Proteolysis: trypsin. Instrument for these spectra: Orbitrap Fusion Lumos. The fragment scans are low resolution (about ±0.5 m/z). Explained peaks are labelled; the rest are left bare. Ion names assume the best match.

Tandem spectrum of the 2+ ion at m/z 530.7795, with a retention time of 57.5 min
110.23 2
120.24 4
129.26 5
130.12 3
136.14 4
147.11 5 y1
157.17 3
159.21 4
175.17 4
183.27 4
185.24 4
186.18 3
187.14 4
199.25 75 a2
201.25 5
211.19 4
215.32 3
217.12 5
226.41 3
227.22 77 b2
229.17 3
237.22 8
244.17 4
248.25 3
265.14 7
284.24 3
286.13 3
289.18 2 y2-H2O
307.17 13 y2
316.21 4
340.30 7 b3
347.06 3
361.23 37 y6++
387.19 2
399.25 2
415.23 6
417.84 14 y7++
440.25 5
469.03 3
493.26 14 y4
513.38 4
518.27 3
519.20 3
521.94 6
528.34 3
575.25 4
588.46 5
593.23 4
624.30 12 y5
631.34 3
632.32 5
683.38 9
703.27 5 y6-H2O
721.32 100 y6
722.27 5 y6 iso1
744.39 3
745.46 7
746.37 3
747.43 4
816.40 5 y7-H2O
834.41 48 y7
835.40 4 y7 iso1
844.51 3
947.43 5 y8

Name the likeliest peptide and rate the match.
{"IILPMGEC(cam)K": 0.99}

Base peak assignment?
m/z 721.32 = y6; the last 6 residues (PMGECK), charge 1+.

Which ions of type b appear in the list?
b2 and b3.